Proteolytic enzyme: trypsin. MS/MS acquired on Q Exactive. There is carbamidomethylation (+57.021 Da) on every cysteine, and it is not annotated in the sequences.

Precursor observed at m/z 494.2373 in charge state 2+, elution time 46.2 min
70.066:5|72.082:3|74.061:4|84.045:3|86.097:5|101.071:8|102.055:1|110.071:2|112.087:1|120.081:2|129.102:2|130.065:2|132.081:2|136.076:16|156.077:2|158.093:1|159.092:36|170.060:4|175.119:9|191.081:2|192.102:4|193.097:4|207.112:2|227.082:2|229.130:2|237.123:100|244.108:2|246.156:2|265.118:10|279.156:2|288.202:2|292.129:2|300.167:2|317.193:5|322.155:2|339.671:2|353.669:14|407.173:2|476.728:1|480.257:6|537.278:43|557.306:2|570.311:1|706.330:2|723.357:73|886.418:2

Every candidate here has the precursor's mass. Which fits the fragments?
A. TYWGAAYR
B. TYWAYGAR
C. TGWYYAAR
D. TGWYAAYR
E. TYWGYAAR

Choice E, TYWGYAAR. b and y ions matched to peaks: 6 for A, 6 for B, 5 for C, 3 for D and 8 for E.

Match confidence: 99%
Assignments: 237.123 -> a2; 723.357 -> y6; 537.278 -> y5; 159.092 -> immonium W; 136.076 -> immonium Y; 353.669 -> y6-NH3++; 265.118 -> b2; 175.119 -> y1; 480.257 -> y4; 317.193 -> y3; 74.061 -> a1; 407.173 -> int. YWG; 244.108 -> int. WG; 300.167 -> y3-NH3; 886.418 -> y7; 706.330 -> y6-NH3; 292.129 -> int. GYA; 229.130 -> y2-NH3; 246.156 -> y2; 158.093 -> y1-NH3; 112.087 -> immonium R-NH3